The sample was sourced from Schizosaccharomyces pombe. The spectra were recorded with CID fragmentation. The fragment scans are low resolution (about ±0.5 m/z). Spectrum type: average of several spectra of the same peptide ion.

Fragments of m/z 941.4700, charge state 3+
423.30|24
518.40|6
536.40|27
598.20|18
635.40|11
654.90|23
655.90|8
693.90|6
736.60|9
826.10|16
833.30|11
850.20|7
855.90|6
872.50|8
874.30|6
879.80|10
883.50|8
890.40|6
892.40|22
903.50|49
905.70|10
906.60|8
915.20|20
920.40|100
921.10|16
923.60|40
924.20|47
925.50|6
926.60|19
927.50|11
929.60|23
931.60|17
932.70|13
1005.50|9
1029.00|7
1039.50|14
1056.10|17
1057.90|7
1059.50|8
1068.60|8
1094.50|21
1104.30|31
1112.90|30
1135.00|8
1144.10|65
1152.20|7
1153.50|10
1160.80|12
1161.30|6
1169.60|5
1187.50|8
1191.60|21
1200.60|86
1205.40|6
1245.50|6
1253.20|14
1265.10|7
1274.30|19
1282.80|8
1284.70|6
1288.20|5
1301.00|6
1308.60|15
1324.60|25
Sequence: DAINAINTLLNFQEQSEDGNVLFTR
Match confidence: 0.99
PTMs: none; Formula: C122H192N34O43; Calculated mass: 2821.3883 Da; Intensity explained: 53%; From protein: CENP-B homolog protein 2 (cbh2, O60108); Position in protein: 475-499; Species: Schizosaccharomyces pombe
Fragment ions:
- y3, 423.30
- y4-H2O, 518.40
- y4, 536.40
- b6, 598.20
- y5, 635.40
- y15-H2O++, 883.50
- y15++, 892.40
- y8-H2O, 903.50
- b9, 926.60
- b9 13C, 927.50
- y17++, 1005.50
- b10, 1039.50
- y18++, 1056.10
- b20++, 1094.50
- y19-H2O++, 1104.30
- y19++, 1112.90
- b21++, 1144.10
- b11, 1153.50
- y20-H2O++, 1160.80
- y20++, 1169.60
- b22-H2O++, 1191.60
- b22++, 1200.60
- y21++, 1205.40
- y22-H2O++, 1253.20
- b23++, 1274.30
- b12-H2O, 1282.80
- b24++, 1324.60